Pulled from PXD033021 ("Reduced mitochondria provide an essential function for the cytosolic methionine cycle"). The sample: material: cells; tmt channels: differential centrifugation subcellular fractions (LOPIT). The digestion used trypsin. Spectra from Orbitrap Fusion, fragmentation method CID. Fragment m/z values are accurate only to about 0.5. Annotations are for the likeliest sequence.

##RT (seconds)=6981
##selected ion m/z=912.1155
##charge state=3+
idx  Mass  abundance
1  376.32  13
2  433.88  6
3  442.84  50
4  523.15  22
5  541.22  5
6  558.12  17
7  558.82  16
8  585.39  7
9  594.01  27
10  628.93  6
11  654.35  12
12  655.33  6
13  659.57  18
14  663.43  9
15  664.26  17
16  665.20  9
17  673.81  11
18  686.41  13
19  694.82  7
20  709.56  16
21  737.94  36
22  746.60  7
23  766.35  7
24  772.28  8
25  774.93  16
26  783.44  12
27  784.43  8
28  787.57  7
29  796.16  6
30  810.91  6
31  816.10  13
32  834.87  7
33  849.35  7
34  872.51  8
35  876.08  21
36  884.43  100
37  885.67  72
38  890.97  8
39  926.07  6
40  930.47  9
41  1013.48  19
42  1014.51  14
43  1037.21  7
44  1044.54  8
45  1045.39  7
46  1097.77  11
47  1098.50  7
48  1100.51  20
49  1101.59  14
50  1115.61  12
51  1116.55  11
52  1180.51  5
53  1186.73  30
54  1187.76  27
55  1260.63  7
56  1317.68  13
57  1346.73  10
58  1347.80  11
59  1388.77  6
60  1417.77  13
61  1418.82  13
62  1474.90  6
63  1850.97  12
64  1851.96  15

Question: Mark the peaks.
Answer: y1 (376.32); y3 (686.41); y4 (787.57); y5 (884.43); y5 2+ (442.84); y6 (1013.48); y7 (1100.51); y8 (1260.63); y9 (1317.68); y9 2+ (659.57); y10 (1388.77); y10 2+ (694.82); y11 2+ (774.93); b3 (541.22); b4 (654.35); b5 (783.44); b6 (930.47); b7 (1044.54); b8 (1115.61); b9 (1186.73); b9 2+ (594.01); b10 (1346.73); b10 2+ (673.81); b11 (1417.77); b11 2+ (709.56); b12 (1474.90); b12 2+ (737.94); b15 (1850.97); b15 2+ (926.07); b19 2+ (1180.51); y17 2+ or b18-H2O 2+ (1097.77); b4 M+1 (655.33); y6 M+1 (1014.51); y7 M+1 (1101.59); b9 M+1 (1187.76); b10 M+1 (1347.80); b11 M+1 (1418.82); b15 M+1 (1851.96)

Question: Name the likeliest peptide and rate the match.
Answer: (+229.16)-TPLLEFNAAC(+57.02)AGC(+57.02)SEPTYM(+15.99)K(+229.16), probability 0.99